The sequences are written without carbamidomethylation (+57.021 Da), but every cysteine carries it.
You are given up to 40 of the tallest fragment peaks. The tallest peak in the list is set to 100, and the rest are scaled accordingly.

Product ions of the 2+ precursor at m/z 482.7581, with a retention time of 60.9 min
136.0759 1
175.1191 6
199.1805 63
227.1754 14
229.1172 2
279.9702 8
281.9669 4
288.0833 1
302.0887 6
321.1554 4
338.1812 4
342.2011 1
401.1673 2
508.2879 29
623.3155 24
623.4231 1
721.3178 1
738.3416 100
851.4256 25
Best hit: LLDDGLYR (0.99)
PTMs: none
Elemental formula: C43H69N11O14
Theoretical neutral mass: 963.5025 Da
Explained intensity: 94%
Bonds covered: 6 of 7
Neutral mass: 963.502 Da
Matched peaks: 175.12 (y1) | 338.18 (y2) | 508.29 (y4) | 623.32 (y5) | 738.34 (y6) | 851.43 (y7) | 227.18 (b2) | 342.20 (b3) | 321.16 (y2-17) | 721.32 (y6-17) | 199.18 (a2) | 229.12 (int LD) | 288.08 (int DDG) | 401.17 (int LDDG) | 136.08 (imm(Y))

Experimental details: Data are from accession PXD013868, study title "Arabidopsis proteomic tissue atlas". Sample source (organism): Arabidopsis thaliana. Sample conditions: strain: Columbia-0; genotype: wild type. Enzyme: trypsin. The instrument was Q Exactive HF, and the fragmentation method was HCD.